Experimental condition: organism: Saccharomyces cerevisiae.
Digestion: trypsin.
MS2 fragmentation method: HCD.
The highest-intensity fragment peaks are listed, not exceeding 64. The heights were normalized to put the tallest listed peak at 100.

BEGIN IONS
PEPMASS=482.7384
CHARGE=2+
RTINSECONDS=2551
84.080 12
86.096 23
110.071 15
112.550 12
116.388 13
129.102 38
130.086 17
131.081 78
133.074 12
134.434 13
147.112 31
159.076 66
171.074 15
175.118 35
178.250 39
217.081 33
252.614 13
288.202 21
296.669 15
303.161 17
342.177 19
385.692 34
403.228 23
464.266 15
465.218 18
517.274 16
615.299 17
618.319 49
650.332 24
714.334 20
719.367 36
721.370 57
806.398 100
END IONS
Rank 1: SASTTNLDR
Assignment confidence: almost certain
Other possibilities: -
Calculated monoisotopic mass: 963.4621 Da
Mass error: +0.1 ppm
Cleavages seen: 6 of 8
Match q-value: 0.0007
Precursor neutral mass: 963.462 Da
Order not shown by the fragments: S1-A2, L7-D8
Ions assigned: y1 at 175.118 | y3 at 403.228 | y4 at 517.274 | y5 at 618.319 | y6 at 719.367 | y7 at 806.398 | b2 at 159.076 | a2 at 131.081 | immonium L/I at 86.096